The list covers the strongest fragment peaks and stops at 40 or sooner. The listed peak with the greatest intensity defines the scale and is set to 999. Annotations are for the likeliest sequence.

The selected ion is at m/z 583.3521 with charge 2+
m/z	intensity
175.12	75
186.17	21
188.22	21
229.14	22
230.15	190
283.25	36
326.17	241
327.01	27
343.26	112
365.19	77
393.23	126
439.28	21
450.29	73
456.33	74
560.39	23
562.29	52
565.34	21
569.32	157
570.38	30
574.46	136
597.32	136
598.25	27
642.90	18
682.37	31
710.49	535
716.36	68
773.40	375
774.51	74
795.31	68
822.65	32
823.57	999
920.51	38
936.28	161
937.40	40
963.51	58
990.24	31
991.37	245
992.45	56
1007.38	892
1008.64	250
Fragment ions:
175.12: y1 +R
343.26: y3 +PA
456.33: y4 +L
716.36: y6 +FL
773.40: y7 +G
393.23: b1 +(+229.16)-Y
450.29: b2 +G
597.32: b3 +F
710.49: b4 +L
823.57: b5 +L
920.51: b6 +P
991.37: b7 +A
229.14: y2-NH3
326.17: y3-NH3
439.28: y4-NH3
365.19: a1
682.37: a4
963.51: a7
569.32: y5 or a3
574.46: p-H2O 2+
598.25: b3 M+1
774.51: y7 M+1
992.45: b7 M+1
Top hit: (+229.16)-YGFLLPAR [confident]
Modified residues: a TMT 6/10/11-plex tag on the N-terminus; Elemental formula: C54[13C]4H89N12[15N]O12; Theoretical neutral mass: 1164.6858 Da; Error: +3.3 ppm; Intensity explained: 66%; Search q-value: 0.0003; From protein: Carboxypeptidase A2 (CPA2, P48052); Taxon: Homo sapiens; Neutral mass: 1164.690 Da

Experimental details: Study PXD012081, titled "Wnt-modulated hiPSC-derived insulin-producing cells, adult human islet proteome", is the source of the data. Sample source (organism): Homo sapiens. The sample: run type: fraction series; material: hiPSC-derived pancreatic endocrine cells and adult pancreatic islets (mixed in TMT pool); extract: basic pH reversed-phase peptide fraction. The proteins were cleaved with trypsin. How were the spectra acquired? On Orbitrap Fusion, using CID. Fragments were measured at unit resolution, so match them within 0.5 m/z.